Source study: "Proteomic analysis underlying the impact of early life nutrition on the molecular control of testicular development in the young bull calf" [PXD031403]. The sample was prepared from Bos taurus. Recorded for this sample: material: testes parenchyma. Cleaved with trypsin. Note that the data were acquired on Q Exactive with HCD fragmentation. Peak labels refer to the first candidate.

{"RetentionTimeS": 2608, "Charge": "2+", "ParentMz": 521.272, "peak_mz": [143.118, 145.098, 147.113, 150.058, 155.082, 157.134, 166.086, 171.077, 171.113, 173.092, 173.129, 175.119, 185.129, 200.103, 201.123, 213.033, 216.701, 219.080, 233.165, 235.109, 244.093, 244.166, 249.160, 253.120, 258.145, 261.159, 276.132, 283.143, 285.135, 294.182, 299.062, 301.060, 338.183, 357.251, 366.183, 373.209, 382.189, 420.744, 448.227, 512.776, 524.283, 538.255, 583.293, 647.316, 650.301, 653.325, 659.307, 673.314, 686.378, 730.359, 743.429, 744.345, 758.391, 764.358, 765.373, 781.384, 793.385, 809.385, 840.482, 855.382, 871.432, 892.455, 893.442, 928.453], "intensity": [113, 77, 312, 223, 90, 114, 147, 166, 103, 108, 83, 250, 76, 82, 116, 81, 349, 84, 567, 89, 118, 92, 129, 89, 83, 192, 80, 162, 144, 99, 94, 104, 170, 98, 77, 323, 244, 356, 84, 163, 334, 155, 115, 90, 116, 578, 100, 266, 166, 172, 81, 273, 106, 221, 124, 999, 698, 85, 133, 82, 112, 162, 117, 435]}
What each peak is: 175.12 -> y(1) | 338.18 -> y(2) | 524.28 -> y(4) | 653.33 -> y(5) | 781.38 -> y(6) | 928.45 -> y(7) | 261.16 -> b(2) | 764.36 -> y(6)-17 | 382.19 -> y(6)-18(2+) | 233.17 -> a(2)
Proposed peptides:
1. IFQESVYR: 0.99
Modified residues: none
Molecular formula: C48H72N12O14
Theoretical neutral mass: 1040.5291 Da
Share of listed intensity explained: 34%
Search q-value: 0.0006
Residues whose order the peaks leave open: S5-V6